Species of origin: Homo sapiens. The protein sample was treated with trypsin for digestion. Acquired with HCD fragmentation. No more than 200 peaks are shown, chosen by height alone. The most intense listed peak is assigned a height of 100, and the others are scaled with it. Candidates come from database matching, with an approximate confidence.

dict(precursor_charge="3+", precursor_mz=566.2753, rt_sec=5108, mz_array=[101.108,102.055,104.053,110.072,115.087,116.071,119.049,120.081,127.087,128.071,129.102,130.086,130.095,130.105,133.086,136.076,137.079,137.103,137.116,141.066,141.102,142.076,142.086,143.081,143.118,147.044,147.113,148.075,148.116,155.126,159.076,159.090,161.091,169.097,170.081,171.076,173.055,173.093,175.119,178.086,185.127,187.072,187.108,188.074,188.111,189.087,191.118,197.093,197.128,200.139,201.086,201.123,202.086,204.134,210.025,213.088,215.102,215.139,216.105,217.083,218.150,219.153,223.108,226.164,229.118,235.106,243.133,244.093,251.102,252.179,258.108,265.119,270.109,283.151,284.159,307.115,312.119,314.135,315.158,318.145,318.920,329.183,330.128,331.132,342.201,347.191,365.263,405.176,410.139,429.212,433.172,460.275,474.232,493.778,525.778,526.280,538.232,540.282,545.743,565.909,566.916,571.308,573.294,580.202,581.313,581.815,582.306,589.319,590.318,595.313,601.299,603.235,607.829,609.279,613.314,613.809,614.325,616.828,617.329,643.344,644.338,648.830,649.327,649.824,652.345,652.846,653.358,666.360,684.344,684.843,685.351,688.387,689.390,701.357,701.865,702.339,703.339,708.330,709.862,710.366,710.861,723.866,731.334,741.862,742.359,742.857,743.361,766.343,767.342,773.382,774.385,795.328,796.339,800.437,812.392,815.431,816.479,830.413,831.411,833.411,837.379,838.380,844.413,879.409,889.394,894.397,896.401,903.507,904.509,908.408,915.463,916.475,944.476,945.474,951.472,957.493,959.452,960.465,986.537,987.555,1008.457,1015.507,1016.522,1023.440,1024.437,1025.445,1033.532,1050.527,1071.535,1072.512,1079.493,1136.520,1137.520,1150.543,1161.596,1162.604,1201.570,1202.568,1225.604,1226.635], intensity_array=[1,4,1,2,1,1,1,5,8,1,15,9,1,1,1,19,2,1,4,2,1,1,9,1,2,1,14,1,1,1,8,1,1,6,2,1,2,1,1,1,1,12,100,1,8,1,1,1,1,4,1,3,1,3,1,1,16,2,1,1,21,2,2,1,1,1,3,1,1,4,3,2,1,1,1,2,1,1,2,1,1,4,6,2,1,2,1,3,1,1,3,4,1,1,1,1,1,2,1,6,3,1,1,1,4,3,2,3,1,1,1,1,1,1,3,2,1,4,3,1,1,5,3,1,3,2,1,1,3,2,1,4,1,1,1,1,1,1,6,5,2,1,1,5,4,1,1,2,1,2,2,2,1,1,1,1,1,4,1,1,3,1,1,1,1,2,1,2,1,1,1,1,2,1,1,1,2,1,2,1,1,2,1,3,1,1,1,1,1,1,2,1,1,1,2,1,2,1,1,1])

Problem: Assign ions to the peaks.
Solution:
* 147.113 = y1
* 218.150 = y2
* 347.191 = y3
* 460.275 = y4
* 589.319 = y5
* 688.387 = y6
* 816.479 = y7
* 1225.604 = y10
* 613.314 = y10 2+
* 648.830 = y11 2+
* 684.344 = y12 2+
* 741.862 = y13 2+
* 215.102 = b2
* 330.128 = b3
* 129.102 = y1-H2O
* 130.086 = y1-NH3
* 200.139 = y2-H2O
* 201.123 = y2-NH3
* 329.183 = y3-H2O
* 571.308 = y5-H2O
* 197.093 = b2-H2O
* 312.119 = b3-H2O
* 545.743 = b10-H2O 2+
* 731.334 = b13-H2O 2+
* 187.108 = a2
* 115.087 = internal-AA-CO
* 143.081 = internal-AA
* 159.076 = internal-DA-CO
* 173.093 = internal-EA-CO
* 187.072 = internal-DA
* 201.086 = internal-EA
* 215.139 = internal-EL-CO
* 229.118 = internal-VE
* 235.106 = internal-AY
* 243.133 = internal-EL
* 258.108 = internal-DAA
* 342.201 = internal-VEL
* 410.139 = internal-YMN(deam)
* 538.232 = internal-YMN(deam)K
* 101.108 = immonium K
* 102.055 = immonium E
* 104.053 = immonium M
* 136.076 = immonium Y
* 130.105 = y1-H2O iso1
* 137.079 = immonium Y iso1
* 148.116 = y1 iso1
* 188.074 = internal-DA iso1
* 188.111 = a2 iso1
* 216.105 = b2 iso1
* 219.153 = y2 iso1
* 331.132 = b3 iso1
* 590.318 = y5 iso1
* 649.327 = y11 2+ iso1
* 649.824 = y11 2+ iso2
* 684.843 = y12 2+ iso1
* 685.351 = y12 2+ iso2
* 689.390 = y6 iso1
* 742.359 = y13 2+ iso1
* 742.857 = y13 2+ iso2
* 743.361 = y13 2+ iso3

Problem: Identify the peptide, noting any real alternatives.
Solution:
1) DVDAAYMN(deam)KVELEAK [0.99]

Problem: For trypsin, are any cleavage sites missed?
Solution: 1, located after K9.

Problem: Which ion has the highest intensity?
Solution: It is a2 at m/z 187.108: the first 2 residues (DV), charge 1+, minus CO.